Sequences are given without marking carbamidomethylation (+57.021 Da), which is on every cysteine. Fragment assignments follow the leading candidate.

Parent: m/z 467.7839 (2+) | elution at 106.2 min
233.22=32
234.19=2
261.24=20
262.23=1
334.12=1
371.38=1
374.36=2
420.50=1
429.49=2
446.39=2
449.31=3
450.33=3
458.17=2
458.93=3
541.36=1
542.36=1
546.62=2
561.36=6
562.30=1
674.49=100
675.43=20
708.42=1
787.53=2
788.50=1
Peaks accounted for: 561.36 -> y5, 674.49 -> y6 +L, 787.53 -> y7 +I, 261.24 -> b2 +FI, 675.43 -> b6, 233.22 -> a2, 458.93 -> p-H2O²⁺, 562.30 -> y5 isotope
ID: FILDSVIK
Reliability: strong
Close rivals: FILSDVLK (very weak)
Mods: none
Elemental formula: C45H75N9O12
Monoisotopic mass: 933.5535 Da
Precursor error: -0.3 ppm
Explained intensity: 87%
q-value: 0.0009
Neutral mass: 933.553 Da

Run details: Species sampled: Magallana gigas. Sample details: material: gill mitochondria; extract: phosphoprotein-enriched mitochondrial proteins. The protease here was trypsin. Fragmentation type: CID. The fragment scans are low resolution (about ±0.5 m/z).